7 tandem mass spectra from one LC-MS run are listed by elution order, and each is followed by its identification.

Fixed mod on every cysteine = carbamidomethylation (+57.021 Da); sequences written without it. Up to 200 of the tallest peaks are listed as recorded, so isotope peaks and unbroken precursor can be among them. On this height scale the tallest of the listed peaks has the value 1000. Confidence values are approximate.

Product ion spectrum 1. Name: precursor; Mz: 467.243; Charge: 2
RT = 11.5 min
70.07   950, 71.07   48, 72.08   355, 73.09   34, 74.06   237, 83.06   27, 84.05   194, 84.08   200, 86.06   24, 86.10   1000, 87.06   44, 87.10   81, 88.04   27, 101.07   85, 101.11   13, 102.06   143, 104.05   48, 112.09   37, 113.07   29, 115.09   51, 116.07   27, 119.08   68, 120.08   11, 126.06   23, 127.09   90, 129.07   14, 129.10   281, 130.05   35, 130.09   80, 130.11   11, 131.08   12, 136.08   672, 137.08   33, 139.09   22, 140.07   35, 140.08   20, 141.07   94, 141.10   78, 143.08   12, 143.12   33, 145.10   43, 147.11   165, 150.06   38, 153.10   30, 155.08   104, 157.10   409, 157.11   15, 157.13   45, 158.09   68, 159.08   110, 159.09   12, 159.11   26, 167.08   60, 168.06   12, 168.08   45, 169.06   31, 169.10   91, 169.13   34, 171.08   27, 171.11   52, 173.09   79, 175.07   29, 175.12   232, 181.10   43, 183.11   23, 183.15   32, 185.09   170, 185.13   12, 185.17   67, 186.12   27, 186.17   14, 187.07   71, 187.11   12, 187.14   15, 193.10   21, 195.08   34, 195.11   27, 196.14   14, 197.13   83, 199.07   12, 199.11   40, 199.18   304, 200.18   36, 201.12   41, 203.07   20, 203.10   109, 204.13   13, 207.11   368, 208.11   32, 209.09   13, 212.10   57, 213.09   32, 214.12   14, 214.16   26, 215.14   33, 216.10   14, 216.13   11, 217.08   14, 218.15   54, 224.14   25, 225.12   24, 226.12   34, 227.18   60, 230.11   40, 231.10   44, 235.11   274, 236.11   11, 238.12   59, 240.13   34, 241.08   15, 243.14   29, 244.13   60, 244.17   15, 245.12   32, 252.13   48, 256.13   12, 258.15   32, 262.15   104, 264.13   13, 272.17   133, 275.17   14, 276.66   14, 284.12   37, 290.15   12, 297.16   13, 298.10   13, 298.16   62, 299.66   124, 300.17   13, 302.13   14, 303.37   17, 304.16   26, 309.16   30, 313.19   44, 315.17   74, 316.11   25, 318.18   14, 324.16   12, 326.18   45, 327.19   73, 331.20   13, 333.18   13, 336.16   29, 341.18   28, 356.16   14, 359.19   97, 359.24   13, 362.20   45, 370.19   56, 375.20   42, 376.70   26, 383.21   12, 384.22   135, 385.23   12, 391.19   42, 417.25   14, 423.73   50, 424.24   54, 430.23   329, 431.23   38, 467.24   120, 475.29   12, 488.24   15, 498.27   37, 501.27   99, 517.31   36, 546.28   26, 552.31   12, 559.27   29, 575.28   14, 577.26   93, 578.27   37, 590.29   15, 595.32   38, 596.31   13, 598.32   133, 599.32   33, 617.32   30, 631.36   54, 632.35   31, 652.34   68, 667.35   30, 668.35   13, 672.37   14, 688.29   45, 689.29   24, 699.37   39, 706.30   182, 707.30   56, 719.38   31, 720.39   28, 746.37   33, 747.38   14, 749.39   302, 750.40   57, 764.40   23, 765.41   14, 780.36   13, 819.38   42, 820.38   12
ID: SPPGPPEPR, probability 0.99
Fragment assignments: y1 at 175.12, y2 at 272.17, y4 at 498.27, y5 at 595.32, y5++ at 298.16, y6 at 652.34, y7 at 749.39, y7++ at 375.20, y8++ at 423.73, b2 at 185.09, y1-NH3 at 158.09, b2-H2O at 167.08, b3-H2O at 264.13, a2 at 157.10, int PPG at 252.13, int PPE at 324.16, int PPGPPE at 575.28, immonium P at 70.07, immonium E-H2O at 84.05, immonium E at 102.06, immonium R-NH3 at 112.09, immonium P isotope at 71.07, y7 isotope at 750.40
Probably co-isolated: LLEGEESR (2+, m/z 466.74): b2 at 227.18, y2 at 262.15, y3 at 391.19, y5 at 577.26, y6 at 706.30, y7 at 819.38

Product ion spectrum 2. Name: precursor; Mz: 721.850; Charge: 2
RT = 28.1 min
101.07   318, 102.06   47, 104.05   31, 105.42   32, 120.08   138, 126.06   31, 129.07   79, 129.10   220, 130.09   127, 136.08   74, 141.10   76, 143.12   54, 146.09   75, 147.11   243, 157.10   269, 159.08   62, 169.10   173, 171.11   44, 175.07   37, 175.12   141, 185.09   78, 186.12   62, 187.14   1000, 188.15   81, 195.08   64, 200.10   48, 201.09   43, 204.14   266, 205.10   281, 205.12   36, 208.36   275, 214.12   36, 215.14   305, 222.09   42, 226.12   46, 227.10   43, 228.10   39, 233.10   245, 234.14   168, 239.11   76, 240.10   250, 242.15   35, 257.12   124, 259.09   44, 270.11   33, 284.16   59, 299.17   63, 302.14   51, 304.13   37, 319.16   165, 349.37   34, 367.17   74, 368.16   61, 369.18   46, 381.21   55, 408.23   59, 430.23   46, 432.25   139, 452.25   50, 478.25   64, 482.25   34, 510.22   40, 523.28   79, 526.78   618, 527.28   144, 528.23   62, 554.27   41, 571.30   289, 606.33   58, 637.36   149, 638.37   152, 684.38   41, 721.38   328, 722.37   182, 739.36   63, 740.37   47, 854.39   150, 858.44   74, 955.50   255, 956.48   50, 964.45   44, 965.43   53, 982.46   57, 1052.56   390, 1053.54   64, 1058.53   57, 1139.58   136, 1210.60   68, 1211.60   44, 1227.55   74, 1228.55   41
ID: TMASPPSSLPQGNR, probability 0.99
Fragment assignments: y1 at 175.12, y5 at 571.30, y6 at 684.38, y8 at 858.44, y9 at 955.50, y9++ at 478.25, y10 at 1052.56, y10++ at 526.78, y11 at 1139.58, y12 at 1210.60, b2 at 233.10, b3 at 304.13, y5-NH3 at 554.27, a2 at 205.10, int SPPS at 369.18, immonium Q at 101.07, immonium M at 104.05, y10++ isotope at 527.28, y12 isotope at 1211.60

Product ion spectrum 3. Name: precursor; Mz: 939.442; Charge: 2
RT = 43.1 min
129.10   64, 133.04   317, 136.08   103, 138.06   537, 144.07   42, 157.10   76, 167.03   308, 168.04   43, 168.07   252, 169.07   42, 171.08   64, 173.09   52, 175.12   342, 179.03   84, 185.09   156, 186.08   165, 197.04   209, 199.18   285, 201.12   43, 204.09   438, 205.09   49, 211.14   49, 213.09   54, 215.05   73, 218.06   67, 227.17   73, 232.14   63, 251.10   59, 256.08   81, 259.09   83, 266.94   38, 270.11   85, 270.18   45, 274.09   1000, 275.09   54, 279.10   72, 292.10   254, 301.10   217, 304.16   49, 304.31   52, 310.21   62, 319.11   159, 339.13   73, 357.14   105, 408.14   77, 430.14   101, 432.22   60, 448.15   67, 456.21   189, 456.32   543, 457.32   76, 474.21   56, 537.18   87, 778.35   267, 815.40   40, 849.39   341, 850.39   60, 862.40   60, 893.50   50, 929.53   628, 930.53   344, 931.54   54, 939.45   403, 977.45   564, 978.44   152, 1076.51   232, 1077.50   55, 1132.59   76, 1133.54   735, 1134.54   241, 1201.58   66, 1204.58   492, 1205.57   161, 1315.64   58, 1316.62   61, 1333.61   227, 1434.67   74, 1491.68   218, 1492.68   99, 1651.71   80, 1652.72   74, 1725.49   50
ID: LLCGTEAGVQASCVQER, probability 0.99
Fragment assignments: y1 at 175.12, y2 at 304.16, y3 at 432.22, y6 at 778.35, y7 at 849.39, y8 at 977.45, y9 at 1076.51, y10 at 1133.54, y11 at 1204.58, y12 at 1333.61, y13 at 1434.67, y14 at 1491.68, y15 at 1651.71, b2 at 227.17, a2 at 199.18, precursor++ at 939.45, int CGT-H2O at 301.10, int CGT at 319.11, int CGTE at 448.15, immonium C(cam) at 133.04, y7 isotope at 850.39, y10 isotope at 1134.54, y14 isotope at 1492.68, y15 isotope at 1652.72

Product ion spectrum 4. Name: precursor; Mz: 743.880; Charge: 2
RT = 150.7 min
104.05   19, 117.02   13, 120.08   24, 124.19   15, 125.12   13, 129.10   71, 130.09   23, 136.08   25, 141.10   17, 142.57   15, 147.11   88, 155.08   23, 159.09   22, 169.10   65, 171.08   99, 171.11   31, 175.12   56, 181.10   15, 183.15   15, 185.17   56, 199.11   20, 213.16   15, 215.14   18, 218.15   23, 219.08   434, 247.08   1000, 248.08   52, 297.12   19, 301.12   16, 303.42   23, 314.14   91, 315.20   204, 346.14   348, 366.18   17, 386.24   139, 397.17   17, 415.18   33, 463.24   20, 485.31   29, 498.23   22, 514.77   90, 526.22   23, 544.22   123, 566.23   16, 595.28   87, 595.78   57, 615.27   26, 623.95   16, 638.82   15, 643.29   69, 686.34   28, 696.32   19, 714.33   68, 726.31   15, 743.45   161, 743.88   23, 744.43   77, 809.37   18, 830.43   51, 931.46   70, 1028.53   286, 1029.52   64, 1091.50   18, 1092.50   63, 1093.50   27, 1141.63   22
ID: DMVLPTDTEVAPAK, probability 0.99
Fragment assignments: y1 at 147.11, y2 at 218.15, y3 at 315.20, y4 at 386.24, y5 at 485.31, y8 at 830.43, y10 at 1028.53, y10++ at 514.77, b2 at 247.08, b3 at 346.14, y1-H2O at 129.10, y1-NH3 at 130.09, a2 at 219.08, precursor++ at 743.88, int AP-CO at 141.10, int AP at 169.10, int VA at 171.11, int PT-H2O at 181.10, int VL-CO at 185.17, int PT at 199.11, int VL at 213.16, int PTD at 314.14, int PTDT at 415.18, int PTDTE at 544.22, int PTDTEV at 643.29, immonium M at 104.05, b2 isotope at 248.08

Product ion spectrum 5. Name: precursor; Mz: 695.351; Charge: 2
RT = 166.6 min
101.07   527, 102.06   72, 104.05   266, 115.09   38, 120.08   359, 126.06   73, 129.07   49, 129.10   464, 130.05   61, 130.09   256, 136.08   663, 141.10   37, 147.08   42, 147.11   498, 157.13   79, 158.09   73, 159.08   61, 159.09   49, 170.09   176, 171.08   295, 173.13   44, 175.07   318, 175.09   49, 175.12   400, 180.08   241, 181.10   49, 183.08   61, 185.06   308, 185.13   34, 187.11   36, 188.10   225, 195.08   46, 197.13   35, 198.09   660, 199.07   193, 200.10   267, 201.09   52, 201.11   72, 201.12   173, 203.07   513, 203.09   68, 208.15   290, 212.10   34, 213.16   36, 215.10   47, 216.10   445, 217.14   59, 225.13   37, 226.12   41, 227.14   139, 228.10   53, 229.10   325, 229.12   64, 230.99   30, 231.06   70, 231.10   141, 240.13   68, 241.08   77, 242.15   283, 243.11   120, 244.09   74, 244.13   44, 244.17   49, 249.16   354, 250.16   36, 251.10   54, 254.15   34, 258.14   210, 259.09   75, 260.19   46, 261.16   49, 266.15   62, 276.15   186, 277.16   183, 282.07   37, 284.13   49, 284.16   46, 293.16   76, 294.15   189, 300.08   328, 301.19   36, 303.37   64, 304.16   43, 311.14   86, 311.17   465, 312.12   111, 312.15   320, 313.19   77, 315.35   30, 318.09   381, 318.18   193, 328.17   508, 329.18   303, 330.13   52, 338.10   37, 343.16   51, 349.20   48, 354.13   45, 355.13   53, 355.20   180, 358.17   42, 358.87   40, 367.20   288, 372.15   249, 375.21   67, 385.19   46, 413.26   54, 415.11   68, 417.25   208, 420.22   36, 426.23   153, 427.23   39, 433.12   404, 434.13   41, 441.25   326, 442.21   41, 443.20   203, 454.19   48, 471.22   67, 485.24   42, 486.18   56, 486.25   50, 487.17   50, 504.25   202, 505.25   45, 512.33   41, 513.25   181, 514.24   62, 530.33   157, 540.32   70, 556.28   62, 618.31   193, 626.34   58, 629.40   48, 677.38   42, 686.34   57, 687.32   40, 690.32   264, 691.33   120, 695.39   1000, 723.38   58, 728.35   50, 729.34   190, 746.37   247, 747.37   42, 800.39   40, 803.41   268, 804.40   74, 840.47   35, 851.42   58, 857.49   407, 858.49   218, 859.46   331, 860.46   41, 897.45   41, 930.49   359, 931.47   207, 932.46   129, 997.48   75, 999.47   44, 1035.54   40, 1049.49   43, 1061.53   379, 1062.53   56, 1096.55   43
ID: QSIMAIQNEVEK, probability 0.99
Fragment assignments: y1 at 147.11, y2 at 276.15, y5 at 618.31, y6 at 746.37, y7 at 859.46, y8 at 930.49, y9 at 1061.53, b2 at 216.10, b3 at 329.18, y1-H2O at 129.10, y1-NH3 at 130.09, y2-H2O at 258.14, y4-H2O at 486.25, y6-H2O at 728.35, y6-NH3 at 729.34, b2-H2O at 198.09, b2-NH3 at 199.07, b3-H2O at 311.17, b3-NH3 at 312.15, b4-NH3 at 443.20, b5-H2O at 513.25, b5-NH3 at 514.24, b6-H2O at 626.34, b9-H2O at 997.48, b10-H2O at 1096.55, a1 at 101.07, a2 at 188.10, a3 at 301.19, int AIQ at 313.19, int NEV at 343.16, int QNE at 372.15, int QNEV at 471.22, int IQNE at 485.24, immonium E at 102.06, immonium M at 104.05, y6 isotope at 747.37, y7 isotope at 860.46, y9 isotope at 1062.53

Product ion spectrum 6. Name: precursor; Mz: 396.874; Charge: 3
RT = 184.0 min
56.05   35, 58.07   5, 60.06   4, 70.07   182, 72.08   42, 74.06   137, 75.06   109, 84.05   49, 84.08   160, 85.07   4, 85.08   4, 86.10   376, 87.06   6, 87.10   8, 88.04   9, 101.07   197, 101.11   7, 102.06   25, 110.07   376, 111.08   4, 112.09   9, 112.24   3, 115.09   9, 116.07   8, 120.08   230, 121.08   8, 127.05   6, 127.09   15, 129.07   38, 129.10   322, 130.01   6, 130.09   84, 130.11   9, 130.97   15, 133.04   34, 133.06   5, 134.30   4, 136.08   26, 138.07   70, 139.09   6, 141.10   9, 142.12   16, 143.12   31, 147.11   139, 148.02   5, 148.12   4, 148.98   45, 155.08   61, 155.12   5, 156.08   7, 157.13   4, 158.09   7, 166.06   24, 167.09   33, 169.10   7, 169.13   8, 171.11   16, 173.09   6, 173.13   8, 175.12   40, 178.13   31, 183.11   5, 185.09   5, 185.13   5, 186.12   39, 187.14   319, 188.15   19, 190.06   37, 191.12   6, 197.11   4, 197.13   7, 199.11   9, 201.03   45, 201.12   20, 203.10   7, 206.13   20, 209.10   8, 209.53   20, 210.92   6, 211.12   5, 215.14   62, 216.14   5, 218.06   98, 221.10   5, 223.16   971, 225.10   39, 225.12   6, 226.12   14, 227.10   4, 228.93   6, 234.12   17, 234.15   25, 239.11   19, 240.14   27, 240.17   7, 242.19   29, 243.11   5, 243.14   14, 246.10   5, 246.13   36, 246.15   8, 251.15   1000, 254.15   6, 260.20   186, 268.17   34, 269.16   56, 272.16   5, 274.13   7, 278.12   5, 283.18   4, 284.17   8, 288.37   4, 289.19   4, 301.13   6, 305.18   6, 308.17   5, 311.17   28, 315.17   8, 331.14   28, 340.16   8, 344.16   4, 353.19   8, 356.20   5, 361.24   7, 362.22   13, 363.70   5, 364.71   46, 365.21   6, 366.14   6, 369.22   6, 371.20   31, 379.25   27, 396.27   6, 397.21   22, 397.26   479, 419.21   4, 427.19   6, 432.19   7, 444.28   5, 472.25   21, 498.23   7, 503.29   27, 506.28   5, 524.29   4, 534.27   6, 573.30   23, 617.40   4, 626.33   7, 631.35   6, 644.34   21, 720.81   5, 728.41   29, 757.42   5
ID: TLGCLATTHSK, probability 0.99
Fragment assignments: y1 at 147.11, y1++ at 74.06, y2 at 234.15, y3 at 371.20, y4 at 472.25, y5 at 573.30, y6 at 644.34, y7 at 757.42, b2 at 215.14, b3 at 272.16, b4 at 432.19, y1-H2O at 129.10, y1-NH3 at 130.09, y2-H2O at 216.14, y3-H2O at 353.19, y6-H2O at 626.33, b2-H2O at 197.13, b3-H2O at 254.15, a2 at 187.14, int LGC at 331.14, int TTH at 340.16, int TTHS at 427.19, immonium K-NH3 at 84.08, immonium L/I at 86.10, immonium K at 101.11, immonium H at 110.07, immonium C(cam) at 133.04, immonium K-NH3 isotope at 85.08, immonium L/I isotope at 87.10, immonium H isotope at 111.08, y1-H2O isotope at 130.11, y1 isotope at 148.12, a2 isotope at 188.15

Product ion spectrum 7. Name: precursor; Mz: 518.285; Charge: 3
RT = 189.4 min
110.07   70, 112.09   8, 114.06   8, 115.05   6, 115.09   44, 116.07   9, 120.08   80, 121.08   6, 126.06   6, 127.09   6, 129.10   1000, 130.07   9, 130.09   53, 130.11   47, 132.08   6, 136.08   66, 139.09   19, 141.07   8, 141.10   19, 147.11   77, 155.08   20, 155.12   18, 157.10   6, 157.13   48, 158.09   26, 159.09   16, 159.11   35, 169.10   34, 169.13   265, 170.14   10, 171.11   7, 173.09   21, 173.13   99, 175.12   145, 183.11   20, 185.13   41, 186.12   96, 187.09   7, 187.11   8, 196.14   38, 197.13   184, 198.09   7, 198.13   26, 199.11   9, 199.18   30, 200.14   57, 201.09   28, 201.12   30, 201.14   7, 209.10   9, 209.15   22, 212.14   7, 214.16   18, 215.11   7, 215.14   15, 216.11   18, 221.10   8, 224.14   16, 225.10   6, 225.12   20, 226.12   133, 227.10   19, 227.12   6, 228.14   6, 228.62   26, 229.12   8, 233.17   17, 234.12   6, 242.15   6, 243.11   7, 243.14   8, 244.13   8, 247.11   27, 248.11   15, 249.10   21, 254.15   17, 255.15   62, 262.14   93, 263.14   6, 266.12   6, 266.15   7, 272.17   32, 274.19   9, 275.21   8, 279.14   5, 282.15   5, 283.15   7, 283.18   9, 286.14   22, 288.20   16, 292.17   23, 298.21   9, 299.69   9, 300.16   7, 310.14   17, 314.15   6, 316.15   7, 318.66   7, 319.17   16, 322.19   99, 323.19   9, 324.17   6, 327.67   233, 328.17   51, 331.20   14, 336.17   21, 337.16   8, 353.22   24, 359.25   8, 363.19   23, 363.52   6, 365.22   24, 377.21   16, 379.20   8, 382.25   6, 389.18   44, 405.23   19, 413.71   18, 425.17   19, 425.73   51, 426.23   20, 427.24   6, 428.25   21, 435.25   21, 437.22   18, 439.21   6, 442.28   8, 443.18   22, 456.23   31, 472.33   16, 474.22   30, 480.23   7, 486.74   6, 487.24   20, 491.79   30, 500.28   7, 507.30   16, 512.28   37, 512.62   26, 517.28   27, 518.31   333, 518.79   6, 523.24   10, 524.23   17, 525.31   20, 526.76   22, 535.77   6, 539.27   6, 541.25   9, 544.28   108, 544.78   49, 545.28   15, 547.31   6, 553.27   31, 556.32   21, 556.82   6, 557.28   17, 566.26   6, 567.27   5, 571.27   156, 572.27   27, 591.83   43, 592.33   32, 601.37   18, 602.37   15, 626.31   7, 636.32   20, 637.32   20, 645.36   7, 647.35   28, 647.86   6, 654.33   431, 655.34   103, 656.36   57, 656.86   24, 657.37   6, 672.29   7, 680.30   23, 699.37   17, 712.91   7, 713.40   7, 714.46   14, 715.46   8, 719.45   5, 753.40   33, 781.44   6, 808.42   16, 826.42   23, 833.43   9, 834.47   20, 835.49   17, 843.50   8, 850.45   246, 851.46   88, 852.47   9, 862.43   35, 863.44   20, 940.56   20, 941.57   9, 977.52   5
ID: QLEAELAAERPGLR, probability 0.90
Fragment assignments: y1 at 175.12, y2 at 288.20, y4 at 442.28, y5++ at 299.69, y8++ at 435.25, y9++ at 491.79, y10++ at 556.32, y11++ at 591.83, y12++ at 656.36, b2 at 242.15, b5 at 571.27, y1-NH3 at 158.09, y7-NH3 at 781.44, y8-NH3 at 852.47, y10-H2O++ at 547.31, y12-H2O++ at 647.35, b2-H2O at 224.14, b2-NH3 at 225.12, b5-H2O at 553.27, b8-H2O at 808.42, a2 at 214.16, precursor-H2O+++ at 512.28, immonium R-NH3 at 112.09, precursor-H2O+++ isotope at 512.62, y10++ isotope at 556.82, y11++ isotope at 592.33, y12-H2O++ isotope at 647.86, y12++ isotope at 656.86, y12++ 2nd isotope at 657.37

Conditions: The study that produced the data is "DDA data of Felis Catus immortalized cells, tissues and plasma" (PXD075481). The sample was sourced from Felis catus. Experimental condition: material: brain tissue; health: healthy. For digestion, trypsin was used. Spectra from Q Exactive HF, fragmentation method HCD.